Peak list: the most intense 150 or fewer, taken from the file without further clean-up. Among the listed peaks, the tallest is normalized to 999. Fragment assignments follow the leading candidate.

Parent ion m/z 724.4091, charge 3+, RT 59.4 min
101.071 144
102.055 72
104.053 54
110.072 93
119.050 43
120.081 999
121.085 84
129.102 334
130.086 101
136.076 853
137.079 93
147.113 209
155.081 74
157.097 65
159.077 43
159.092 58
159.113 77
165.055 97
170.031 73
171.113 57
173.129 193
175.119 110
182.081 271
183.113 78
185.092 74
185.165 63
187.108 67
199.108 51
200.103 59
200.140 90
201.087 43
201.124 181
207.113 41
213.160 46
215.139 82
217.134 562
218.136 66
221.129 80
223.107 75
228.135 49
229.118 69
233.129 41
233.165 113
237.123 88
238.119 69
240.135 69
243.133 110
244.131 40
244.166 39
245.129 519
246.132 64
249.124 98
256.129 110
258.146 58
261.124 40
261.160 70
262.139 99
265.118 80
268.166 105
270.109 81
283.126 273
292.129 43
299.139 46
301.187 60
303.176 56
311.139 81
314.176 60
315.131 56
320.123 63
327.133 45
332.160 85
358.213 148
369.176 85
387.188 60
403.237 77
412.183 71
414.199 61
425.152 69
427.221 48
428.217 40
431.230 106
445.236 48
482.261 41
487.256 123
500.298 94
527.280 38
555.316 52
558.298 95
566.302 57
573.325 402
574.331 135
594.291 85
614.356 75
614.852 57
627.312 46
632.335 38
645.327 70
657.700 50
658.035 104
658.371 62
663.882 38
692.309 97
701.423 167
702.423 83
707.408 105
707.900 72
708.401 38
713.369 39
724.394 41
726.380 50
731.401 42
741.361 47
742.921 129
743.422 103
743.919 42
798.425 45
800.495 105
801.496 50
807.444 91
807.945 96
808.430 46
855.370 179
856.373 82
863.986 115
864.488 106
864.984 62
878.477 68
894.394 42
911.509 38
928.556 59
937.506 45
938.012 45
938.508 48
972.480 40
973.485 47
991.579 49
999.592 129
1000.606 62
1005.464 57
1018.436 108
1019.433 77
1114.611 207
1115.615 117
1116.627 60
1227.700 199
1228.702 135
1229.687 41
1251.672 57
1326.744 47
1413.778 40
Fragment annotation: immonium Q at 101.07, immonium E at 102.06, immonium F at 120.08, immonium F isotope at 121.09, y1-H2O+ at 129.10, y1-NH3+ at 130.09, y1+ at 147.11, a2+ at 173.13, b2-H2O+ at 183.11, b2+ at 201.12, ASV-H2O internal at 240.14, y2-H2O+ at 244.13, ASV internal at 258.15, y2+ at 262.14, DAQ internal at 315.13, SPF internal at 332.16, PFL internal at 358.21, EASV internal at 387.19, DAQV internal at 414.20, PTLD internal at 427.22, IDAQ internal at 428.22, b4+ at 445.24, PFLE internal at 487.26, y9++ at 500.30, y5-H2O+ at 555.32, PFLEA internal at 558.30, y5+ at 573.33, y5+ isotope at 574.33, y11++ at 614.36, y11++ isotope at 614.85, PFLEAS internal at 645.33, y18+++ at 657.70, y18+++ isotope at 658.04, y18+++ 2nd isotope at 658.37, y12++ at 663.88, y6+ at 701.42, y6+ isotope at 702.42, y13++ at 707.41, y14++ at 742.92, y14++ isotope at 743.42, y14++ 2nd isotope at 743.92, y15-H2O++ at 798.43, y7+ at 800.50, y7+ isotope at 801.50, y15++ at 807.44, y15++ isotope at 807.95, y16++ at 863.99, y16++ isotope at 864.49, y16++ 2nd isotope at 864.98, y8-NH3+ at 911.51, y8+ at 928.56, y17++ at 937.51, y17++ isotope at 938.01, y17++ 2nd isotope at 938.51, y9+ at 999.59, y10+ at 1114.61, y10+ isotope at 1115.62, y10+ 2nd isotope at 1116.63, y11+ at 1227.70, y11+ isotope at 1228.70, y12+ at 1326.74, y13+ at 1413.78
Candidate peptides:
- ISPFLEASVIDAQVKPTLDK (very strong, 99%)
Theoretical neutral mass: 2170.1885 Da | Mass error: +7.8 ppm | Bond coverage: 16 of 19 | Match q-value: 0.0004 | Protein: Serine/threonine-protein phosphatase PP2A 65 kDa regulatory subunit (Pp2A-29B, P36179) | Observed mass: 2170.205 Da | Residues the ladder does not order: I1-S2, P16-L18

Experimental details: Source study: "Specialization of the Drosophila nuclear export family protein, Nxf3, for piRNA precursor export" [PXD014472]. Organism(s): Drosophila melanogaster. Sample conditions: strain: w1118; material: ovary; genotype: wild type (control); time: 3-5 days old; treatment: Nxf3 immunoprecipitation; extract: anti-Nxf3 immunoprecipitate, on-bead trypsin digest. Peptides were produced with trypsin as the protease. The peptide ions were fragmented by HCD; the mass spectrometer was Q Exactive HF.